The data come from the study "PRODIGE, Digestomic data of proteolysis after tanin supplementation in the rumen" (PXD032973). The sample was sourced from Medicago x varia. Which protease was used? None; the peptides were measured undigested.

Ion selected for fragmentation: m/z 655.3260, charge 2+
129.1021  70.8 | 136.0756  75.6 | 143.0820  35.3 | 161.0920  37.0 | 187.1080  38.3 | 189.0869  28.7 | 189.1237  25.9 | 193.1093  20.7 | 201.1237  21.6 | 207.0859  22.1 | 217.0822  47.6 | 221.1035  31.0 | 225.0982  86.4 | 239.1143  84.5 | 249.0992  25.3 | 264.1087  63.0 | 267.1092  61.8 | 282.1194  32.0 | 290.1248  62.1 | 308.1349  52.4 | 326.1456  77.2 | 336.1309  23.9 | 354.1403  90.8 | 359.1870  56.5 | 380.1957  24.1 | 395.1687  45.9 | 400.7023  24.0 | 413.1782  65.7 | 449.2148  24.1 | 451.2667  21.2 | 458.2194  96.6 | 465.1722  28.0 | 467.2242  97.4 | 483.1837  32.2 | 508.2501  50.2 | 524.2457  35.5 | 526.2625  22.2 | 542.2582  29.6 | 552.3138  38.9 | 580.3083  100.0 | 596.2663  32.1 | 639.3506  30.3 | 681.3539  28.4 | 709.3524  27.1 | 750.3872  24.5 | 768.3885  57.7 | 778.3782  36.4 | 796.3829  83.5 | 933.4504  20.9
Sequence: STHSLLEHTDVA
Match confidence: 90%
Also possible: none in contention
Modified residues: none; Elemental formula: C55H88N16O21; Calculated mass: 1308.6310 Da; Error: +4.9 ppm; Cleavages seen: 7 of 11; Residues whose order the peaks leave open: S1-T2, H8-D10, V11-A12
Assigned peaks:
y2 +VA 189.1237
y5 +HTD 542.2582
b2 +ST 189.0869
b3 +H 326.1456
b4 +S 413.1782
b5 +L 526.2625
b6 +L 639.3506
b7 +E 768.3885
y5-H2O 524.2457
b3-H2O 308.1349
b4-H2O 395.1687
b5-H2O 508.2501
a2 161.0920
int(HTD-H2O) 336.1309
int(HTD) 354.1403
int(LEH) 380.1957
int(HSLL) 451.2667
int(EHTD) 483.1837